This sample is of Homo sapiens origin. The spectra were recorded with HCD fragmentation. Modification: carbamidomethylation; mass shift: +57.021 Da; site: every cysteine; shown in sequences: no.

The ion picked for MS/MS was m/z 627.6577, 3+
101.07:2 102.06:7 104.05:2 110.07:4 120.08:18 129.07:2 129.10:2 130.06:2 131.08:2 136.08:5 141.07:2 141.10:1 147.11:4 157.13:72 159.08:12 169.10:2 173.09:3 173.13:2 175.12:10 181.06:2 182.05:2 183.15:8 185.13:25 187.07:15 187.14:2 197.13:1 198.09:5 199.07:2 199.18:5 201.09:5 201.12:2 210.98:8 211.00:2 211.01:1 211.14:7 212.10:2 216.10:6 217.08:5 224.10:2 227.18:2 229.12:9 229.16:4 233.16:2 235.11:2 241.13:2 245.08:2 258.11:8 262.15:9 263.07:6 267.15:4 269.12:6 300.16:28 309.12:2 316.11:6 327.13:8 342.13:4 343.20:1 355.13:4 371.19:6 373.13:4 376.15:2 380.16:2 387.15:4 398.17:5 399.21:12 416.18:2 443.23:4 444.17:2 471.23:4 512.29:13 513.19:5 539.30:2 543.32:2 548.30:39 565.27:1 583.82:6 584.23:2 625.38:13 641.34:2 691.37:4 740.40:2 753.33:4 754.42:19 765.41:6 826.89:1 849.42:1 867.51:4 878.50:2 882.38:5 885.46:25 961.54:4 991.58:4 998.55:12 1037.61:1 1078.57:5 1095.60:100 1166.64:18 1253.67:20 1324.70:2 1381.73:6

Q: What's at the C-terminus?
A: R (arginine).

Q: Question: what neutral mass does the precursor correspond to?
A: Using (m/z − 1.00728) × 3, the mass is 1879.951 Da.

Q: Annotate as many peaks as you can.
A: 101.07 is GA-CO internal, 102.06 is immonium E, 104.05 is immonium M, 110.07 is immonium H, 129.07 is GA internal, 131.08 is AS-CO internal, 141.07 is AS-H2O internal, 141.10 is AP-CO internal, 157.13 is a2, 159.08 is AS internal, 169.10 is AP internal, 173.09 is AE-CO internal, 175.12 is y1, 183.15 is PL-CO internal, 185.13 is b2, 187.07 is DA internal, 198.09 is GAS-H2O internal, 199.18 is LL-CO internal, 201.09 is AE internal, 201.12 is ID-CO internal, 211.14 is PL internal, 216.10 is GAS internal, 227.18 is LL internal, 229.12 is ID internal, 258.11 is AEG internal, 262.15 is y2, 300.16 is b3, 316.11 is DAE internal, 343.20 is a4, 371.19 is b4, 373.13 is DAEG internal, 399.21 is y3, 443.23 is y7++, 471.23 is PLME internal, 512.29 is y4, 539.30 is y9-H2O++, 548.30 is y9++, 583.82 is y10++, 625.38 is y5, 691.37 is y13++, 754.42 is y6, 885.46 is y7, 998.55 is y8, 1078.57 is y9-NH3, 1095.60 is y9, 1166.64 is y10, 1253.67 is y11, 1324.70 is y12, 1381.73 is y13

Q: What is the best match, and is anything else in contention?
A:
1. AIDAEGASAPLMELLHSR, 0.99